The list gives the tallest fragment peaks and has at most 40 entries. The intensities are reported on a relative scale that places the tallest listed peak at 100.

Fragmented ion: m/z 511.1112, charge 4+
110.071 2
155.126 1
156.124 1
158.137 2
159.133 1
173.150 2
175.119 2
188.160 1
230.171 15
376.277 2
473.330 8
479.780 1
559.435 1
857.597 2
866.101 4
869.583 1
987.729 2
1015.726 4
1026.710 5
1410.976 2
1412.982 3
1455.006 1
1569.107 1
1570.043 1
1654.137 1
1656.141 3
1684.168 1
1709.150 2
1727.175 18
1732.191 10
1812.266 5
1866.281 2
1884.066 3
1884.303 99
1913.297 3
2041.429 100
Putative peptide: (+229.16)-K(+229.16)AK(+229.16)PVK(+229.16)PK(+229.16) (90%)
Mods: a TMT 6/10/11-plex tag on the N-terminus, a TMT 6/10/11-plex tag on K1, a TMT 6/10/11-plex tag on K3, a TMT 6/10/11-plex tag on K6 and a TMT 6/10/11-plex tag on K8
Molecular formula: C82[13C]20H178N17[15N]5O19
Source protein: Histone H1.0 (H1-0, P07305)
Location: 175-182
Taxon: Homo sapiens
Measured neutral mass: 2040.416 Da
Order not fixed by the main ion series: A2-K3, P4-K6
Annotation: 2041.429 -> p, 230.171 -> tag ion, 473.330 -> y2, 1026.710 -> y5, 1015.726 -> b3, 987.729 -> a3, 376.277 -> y1, 1569.107 -> b6, 559.435 -> a1, 1455.006 -> y7

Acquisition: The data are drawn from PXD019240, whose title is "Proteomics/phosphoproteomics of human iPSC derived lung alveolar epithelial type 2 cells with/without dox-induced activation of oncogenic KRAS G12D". The sample was taken from Homo sapiens. Experimental condition: strain: iPSC line with NKX2-1 GFP and SFTPC tdTomato reporters; material: iPSC-derived alveolar epithelial type 2 cells; genotype: doxycycline-inducible KRAS G12D in AAVS1; extract: whole proteome; tmt mix: doxycycline vs vehicle. Proteolysis was carried out with trypsin. Mass spectrometer: Q Exactive HF-X. Note that fragments of known charge are reported as if singly charged.